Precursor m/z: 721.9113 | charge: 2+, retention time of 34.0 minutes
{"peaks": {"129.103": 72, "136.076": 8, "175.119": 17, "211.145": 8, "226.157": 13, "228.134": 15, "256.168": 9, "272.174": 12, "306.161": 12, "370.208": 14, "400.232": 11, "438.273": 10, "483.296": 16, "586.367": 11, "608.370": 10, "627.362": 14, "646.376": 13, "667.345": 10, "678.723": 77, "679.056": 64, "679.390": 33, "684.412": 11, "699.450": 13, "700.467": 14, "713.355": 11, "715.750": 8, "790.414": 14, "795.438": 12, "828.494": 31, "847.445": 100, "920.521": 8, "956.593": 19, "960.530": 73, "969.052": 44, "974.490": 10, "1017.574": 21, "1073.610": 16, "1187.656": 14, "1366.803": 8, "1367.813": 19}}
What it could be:
* AALNLLGYQVGAPR (prob. 0.99)
Mods: none
Monoisotopic mass: 1441.8041 Da
Mass error: +2.7 ppm
Share of listed intensity explained: 37%
Bond coverage: 9 of 13
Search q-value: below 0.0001
Precursor neutral mass: 1441.808 Da
Order taken from the database: A1-L3, Q9-V10, G11-A12
Fragment annotation: 136.076 Imm-Y | 175.119 y1 | 228.134 internal VGA | 256.168 b3 | 272.174 y2 | 370.208 b4 | 400.232 y4 | 483.296 b5 | 627.362 y6 | 790.414 y7 | 847.445 y8 | 960.530 y9 | 1073.610 y10 | 1187.656 y11

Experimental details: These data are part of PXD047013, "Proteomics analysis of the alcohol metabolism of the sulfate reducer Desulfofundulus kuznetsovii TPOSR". The analysed material came from Desulfofundulus sp. TPOSR. The sample: strain: TPOSR (DSM 110707); genome: GCF_011393055.1; material: cells; treatment: lactate (20 mM) as electron donor; time: mid-exponential phase. Peptides were generated by digestion with trypsin. Acquisition details: instrument Orbitrap Exploris 480, fragmentation HCD.